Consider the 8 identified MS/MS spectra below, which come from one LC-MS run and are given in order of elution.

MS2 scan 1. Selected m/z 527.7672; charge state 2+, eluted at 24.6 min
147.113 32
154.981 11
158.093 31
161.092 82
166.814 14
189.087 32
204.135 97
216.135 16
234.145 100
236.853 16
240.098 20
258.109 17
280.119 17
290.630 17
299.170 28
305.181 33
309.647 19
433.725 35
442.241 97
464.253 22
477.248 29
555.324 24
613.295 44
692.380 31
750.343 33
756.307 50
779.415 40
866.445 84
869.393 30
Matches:
  TSSSHLHASK, near certain, 99%
Calculated mass: 1053.5203 Da | Bond coverage: 9 of 9 | Measured neutral mass: 1053.520 Da
Peak annotations:
y(1)+ +K	147.113
y(2)+ +S	234.145
y(3)+ +A	305.181
y(4)+ +H	442.241
y(5)+ +L	555.324
y(6)+ +H	692.380
y(7)+ +S	779.415
y(8)+ +S	866.445
y(8)++	433.725
y(9)++ +S	477.248
b(2)+ +TS	189.087
b(6)+	613.295
b(7)+ +H	750.343
y(2)-H2O+	216.135
b(3)-H2O+	258.109
a(2)+	161.092

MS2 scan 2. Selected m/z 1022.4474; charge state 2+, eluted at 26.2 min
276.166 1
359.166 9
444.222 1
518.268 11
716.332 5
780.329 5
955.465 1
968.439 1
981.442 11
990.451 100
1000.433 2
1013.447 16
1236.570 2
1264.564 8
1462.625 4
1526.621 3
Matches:
  SRDHTVSATHGDM[Oxidation]DQNTR, very likely, 90%
Calculated mass: 2042.8824 Da | Bond coverage: 5 of 17 | Measured neutral mass: 2042.880 Da
Peak annotations:
y(2)+ +TR	276.166
y(4)+ +QN	518.268
y(6)+ +M[Oxidation]D	780.329
b(3)+ +SRD	359.166
b(9)+	955.465
b(12)+ +HGD	1264.564
b(14)+ +M[Oxidation]D	1526.621
y(6)-CH4SO+	716.332
b(14)-CH4SO+	1462.625
a(12)+	1236.570
precursor-CH4SO++	990.451
precursor-H2O++	1013.447

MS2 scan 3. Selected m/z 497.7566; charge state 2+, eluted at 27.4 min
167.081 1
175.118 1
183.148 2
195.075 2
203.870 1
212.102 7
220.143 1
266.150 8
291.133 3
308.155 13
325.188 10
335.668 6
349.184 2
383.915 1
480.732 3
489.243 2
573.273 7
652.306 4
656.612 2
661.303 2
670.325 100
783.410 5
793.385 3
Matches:
  NPLPSHSSR, near certain, 99%
Calculated mass: 993.4992 Da | Bond coverage: 5 of 8 | Measured neutral mass: 993.499 Da
Peak annotations:
y(1)+ +R	175.118
y(3)+ +SS	349.184
y(5)+ +SH	573.273
y(6)+ +P	670.325
y(6)++	335.668
y(7)+ +L	783.410
b(2)+ +NP	212.102
b(3)+ +L	325.188
y(6)-H2O+	652.306
b(2)-NH3+	195.075
b(3)-NH3+	308.155
precursor-NH3++	489.243

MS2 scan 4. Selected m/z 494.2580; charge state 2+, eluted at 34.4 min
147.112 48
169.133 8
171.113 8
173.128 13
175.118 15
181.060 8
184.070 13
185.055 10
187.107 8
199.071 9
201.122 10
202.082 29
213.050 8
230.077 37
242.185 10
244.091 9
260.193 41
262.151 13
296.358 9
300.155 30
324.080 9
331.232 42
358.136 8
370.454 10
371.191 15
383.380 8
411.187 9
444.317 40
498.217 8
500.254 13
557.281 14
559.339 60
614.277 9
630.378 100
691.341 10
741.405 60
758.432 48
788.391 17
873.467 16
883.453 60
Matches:
  NDQADLALK, near certain, 99%
Calculated mass: 986.5033 Da | Bond coverage: 8 of 8 | Measured neutral mass: 986.501 Da
Peak annotations:
y(1)+ +K	147.112
y(2)+ +L	260.193
y(3)+ +A	331.232
y(4)+ +L	444.317
y(5)+ +D	559.339
y(6)+ +A	630.378
y(7)+ +Q	758.432
y(8)+ +D	873.467
b(2)+ +ND	230.077
b(3)+ +Q	358.136
y(2)-H2O+	242.185
y(7)-NH3+	741.405
b(2)-NH3+	213.050
a(2)+	202.082
internal-DQ	244.091
internal-ADL	300.155
internal-ADLA	371.191

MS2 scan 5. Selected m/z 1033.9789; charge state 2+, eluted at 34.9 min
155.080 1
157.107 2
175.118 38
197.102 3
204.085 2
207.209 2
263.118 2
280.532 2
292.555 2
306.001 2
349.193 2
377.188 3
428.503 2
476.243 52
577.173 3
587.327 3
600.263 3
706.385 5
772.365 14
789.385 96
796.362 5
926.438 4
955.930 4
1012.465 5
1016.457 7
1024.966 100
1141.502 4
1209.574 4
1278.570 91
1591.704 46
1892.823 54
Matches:
  RGYPISDHGSFTGTDVSDR, very likely, 90%
Calculated mass: 2065.9453 Da | Bond coverage: 7 of 18 | Measured neutral mass: 2065.943 Da
Peak annotations:
y(1)+ +R	175.118
y(4)+ +VSD	476.243
y(11)+	1141.502
y(12)+ +H	1278.570
y(18)++	955.930
b(3)+ +RGY	377.188
b(5)+ +PI	587.327
b(7)+ +SD	789.385
b(8)+ +H	926.438
b(15)+	1591.704
b(15)++	796.362
b(18)+ +VSD	1892.823
y(1)-H2O+	157.107
b(2)-NH3+	197.102
b(7)-NH3+	772.365
a(3)+	349.193
precursor-H2O++	1024.966

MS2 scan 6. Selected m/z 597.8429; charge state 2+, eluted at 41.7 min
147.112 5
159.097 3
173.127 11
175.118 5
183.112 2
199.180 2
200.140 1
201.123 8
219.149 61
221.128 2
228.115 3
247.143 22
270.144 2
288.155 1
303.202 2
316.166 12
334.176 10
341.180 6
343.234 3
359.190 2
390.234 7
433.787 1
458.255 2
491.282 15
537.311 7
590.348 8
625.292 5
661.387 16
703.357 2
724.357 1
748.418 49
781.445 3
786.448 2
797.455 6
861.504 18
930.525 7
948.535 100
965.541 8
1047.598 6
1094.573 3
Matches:
  FVSLSAVTSGVK, near certain, 99%
Calculated mass: 1193.6656 Da | Bond coverage: 10 of 11 | Measured neutral mass: 1193.671 Da
Peak annotations:
y(1)+ +K	147.112
y(3)+ +GV	303.202
y(4)+ +S	390.234
y(5)+ +T	491.282
y(6)+ +V	590.348
y(7)+ +A	661.387
y(8)+ +S	748.418
y(9)+ +L	861.504
y(10)+ +S	948.535
y(11)+ +V	1047.598
b(2)+ +FV	247.143
b(3)+ +S	334.176
y(10)-H2O+	930.525
b(3)-H2O+	316.166
a(2)+	219.149
internal-SL-CO	173.127
internal-SL-H2O	183.112
internal-SL	201.123
internal-SLS-H2O	270.144
internal-SLS	288.155
internal-SLSA	359.190

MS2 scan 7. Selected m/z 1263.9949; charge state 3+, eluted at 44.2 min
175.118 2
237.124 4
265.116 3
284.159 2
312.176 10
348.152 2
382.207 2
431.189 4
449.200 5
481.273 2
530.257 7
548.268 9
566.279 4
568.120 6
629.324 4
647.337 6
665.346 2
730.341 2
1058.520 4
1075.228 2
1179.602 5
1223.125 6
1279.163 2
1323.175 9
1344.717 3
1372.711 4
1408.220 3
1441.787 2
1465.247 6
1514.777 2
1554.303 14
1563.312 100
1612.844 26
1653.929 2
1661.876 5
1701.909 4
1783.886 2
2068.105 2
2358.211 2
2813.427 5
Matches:
  TYTTVVPVNAVSLSPLLNHVVLGGGQDASAVTTTDHR, very likely, 90%
Calculated mass: 3788.9697 Da | Bond coverage: 15 of 36 | Measured neutral mass: 3788.963 Da
Peak annotations:
y(1)+ +R	175.118
y(2)+ +H	312.176
y(6)+	730.341
y(10)+	1058.520
y(18)+	1783.886
y(23)+	2358.211
y(23)++	1179.602
y(24)++ +S	1223.125
y(26)++ +SL	1323.175
y(27)++ +V	1372.711
y(28)++ +A	1408.220
y(29)++ +N	1465.247
y(30)++ +V	1514.777
y(31)++ +P	1563.312
y(32)++ +V	1612.844
b(2)+ +TY	265.116
b(5)+ +TTV	566.279
b(6)+ +V	665.346
y(31)-H2O++	1554.303
b(3)-H2O+	348.152
b(4)-H2O+	449.200
b(5)-H2O+	548.268
b(6)-H2O+	647.337
a(2)+	237.124
internal-PVNA	382.207
internal-PVNAV	481.273

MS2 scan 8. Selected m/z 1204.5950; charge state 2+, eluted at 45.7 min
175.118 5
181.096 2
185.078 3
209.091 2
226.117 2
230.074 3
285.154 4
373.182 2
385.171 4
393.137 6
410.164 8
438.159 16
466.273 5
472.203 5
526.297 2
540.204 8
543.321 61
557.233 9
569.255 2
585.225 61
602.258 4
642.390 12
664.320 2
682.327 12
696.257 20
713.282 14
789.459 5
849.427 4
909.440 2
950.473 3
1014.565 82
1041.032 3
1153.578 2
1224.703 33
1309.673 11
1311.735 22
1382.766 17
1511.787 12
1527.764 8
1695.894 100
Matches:
  [Gln->pyro-Glu]-QPDNFQPSEASPIPGAFVPGLTR, near certain, 99%
Calculated mass: 2407.1808 Da | Bond coverage: 12 of 22 | Measured neutral mass: 2407.175 Da
Peak annotations:
y(1)+ +R	175.118
y(5)+	543.321
y(6)+ +V	642.390
y(7)+ +F	789.459
y(10)+ +PGA	1014.565
y(12)+ +PI	1224.703
y(13)+ +S	1311.735
y(14)+ +A	1382.766
y(17)+ +PSE	1695.894
b(2)+ +[Gln->pyro-Glu]-QP	209.091
b(4)+ +DN	438.159
b(5)+ +F	585.225
b(6)+ +Q	713.282
y(5)-NH3+	526.297
b(6)-NH3+	696.257
a(2)+	181.096
a(4)+	410.164
a(5)+	557.233
internal-QP	226.117
internal-DN	230.074
internal-FQP	373.182
internal-PSEA	385.171
internal-PSEAS	472.203
internal-PSEASP	569.255
internal-PDNFQ	602.258

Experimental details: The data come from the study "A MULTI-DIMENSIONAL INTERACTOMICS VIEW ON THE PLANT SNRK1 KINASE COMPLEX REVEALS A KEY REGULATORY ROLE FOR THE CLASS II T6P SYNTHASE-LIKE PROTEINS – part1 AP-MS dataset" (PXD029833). Derived from Arabidopsis thaliana. The study maps the protein interaction landscape of the plant SnRK1 kinase complex in Arabidopsis. This part holds affinity purification–mass spectrometry runs of GSrhino-tagged SnRK1 subunits and interactors, expressed in cell cultures or seedlings, with some experiments using DSP cross-linking or digitonin. Cleavage enzyme: trypsin.